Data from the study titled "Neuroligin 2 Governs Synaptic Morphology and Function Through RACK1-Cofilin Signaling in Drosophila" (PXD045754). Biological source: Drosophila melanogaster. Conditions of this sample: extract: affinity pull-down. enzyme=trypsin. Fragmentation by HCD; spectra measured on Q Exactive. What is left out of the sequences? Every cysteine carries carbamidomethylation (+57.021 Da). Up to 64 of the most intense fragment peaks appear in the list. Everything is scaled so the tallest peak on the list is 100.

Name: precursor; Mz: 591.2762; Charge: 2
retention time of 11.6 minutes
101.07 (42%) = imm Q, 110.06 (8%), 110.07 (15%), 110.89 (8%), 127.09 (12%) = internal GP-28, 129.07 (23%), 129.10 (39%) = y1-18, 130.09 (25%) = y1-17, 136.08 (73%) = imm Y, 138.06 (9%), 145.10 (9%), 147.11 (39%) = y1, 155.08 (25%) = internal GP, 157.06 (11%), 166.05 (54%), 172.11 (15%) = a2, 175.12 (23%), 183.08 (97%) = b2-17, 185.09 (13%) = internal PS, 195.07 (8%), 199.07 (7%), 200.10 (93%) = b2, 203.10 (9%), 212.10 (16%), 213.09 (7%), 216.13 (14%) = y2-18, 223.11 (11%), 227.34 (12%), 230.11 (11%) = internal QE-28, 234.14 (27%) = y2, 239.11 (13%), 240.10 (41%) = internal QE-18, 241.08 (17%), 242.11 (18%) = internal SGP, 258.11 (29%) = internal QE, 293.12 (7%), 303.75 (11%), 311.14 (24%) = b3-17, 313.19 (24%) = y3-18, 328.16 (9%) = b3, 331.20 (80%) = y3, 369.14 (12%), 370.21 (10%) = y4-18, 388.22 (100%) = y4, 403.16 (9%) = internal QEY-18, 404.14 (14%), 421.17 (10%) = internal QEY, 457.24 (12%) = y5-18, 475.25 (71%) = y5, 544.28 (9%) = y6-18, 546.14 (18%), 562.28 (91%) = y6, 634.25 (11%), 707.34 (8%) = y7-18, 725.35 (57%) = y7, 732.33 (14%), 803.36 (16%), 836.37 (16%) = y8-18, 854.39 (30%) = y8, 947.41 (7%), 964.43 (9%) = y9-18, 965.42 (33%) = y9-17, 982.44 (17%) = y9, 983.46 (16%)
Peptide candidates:
1) AQQEYSSGPSK: 0.99
Modifications: none
Formula: C49H76N14O20
Precursor error: +1.5 ppm
Backbone bonds with an ion: 9 of 10
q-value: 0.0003
Protein: Cuticular protein 66D (Cpr66D, Q9VSN3)
Species: Drosophila melanogaster